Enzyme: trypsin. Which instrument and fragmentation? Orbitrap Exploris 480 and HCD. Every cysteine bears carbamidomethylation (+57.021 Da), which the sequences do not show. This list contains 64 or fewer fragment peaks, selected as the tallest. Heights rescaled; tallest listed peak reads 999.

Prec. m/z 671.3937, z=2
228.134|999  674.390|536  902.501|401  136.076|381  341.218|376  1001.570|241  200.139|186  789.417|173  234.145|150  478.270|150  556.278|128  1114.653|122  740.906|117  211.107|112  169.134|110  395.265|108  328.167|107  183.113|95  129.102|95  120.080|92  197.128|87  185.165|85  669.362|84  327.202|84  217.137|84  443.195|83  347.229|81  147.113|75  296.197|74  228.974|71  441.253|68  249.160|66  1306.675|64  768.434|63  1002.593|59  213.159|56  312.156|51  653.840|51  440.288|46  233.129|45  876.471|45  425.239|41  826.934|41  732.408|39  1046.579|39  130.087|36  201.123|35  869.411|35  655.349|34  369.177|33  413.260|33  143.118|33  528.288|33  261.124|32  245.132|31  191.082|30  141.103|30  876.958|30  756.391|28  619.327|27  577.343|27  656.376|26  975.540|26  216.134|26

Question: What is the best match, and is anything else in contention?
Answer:
#1 INLVLDPVMISK 99%

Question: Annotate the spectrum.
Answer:
mz,ion
228.134,b2
674.390,y6
902.501,y8
341.218,b3
1001.570,y9
200.139,a2
789.417,y7
234.145,y2
478.270,y4
1114.653,y10
211.107,b2-NH3
169.134,internal-PV-CO
328.167,internal-PVM
183.113,internal-IS-H2O
129.102,y1-H2O
197.128,internal-PV
185.165,internal-LV-CO
327.202,internal-NLV
217.137,internal-MI-CO
443.195,internal-DPVM
347.229,y3
147.113,y1
441.253,internal-PVMI
213.159,internal-LV
312.156,internal-DPV
440.288,b4
425.239,internal-VLDP
130.087,y1-NH3
201.123,internal-IS
528.288,internal-PVMIS
245.132,internal-MI
577.343,y5
656.376,y6-H2O
216.134,y2-H2O

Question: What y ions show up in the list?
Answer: y1, y2, y3, y4, y5, y6, y7, y8, y9 and y10.

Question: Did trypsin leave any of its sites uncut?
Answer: Zero.

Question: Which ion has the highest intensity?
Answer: The peak at m/z 228.134 comes from b2, that is, the first 2 residues (IN), charge 1+.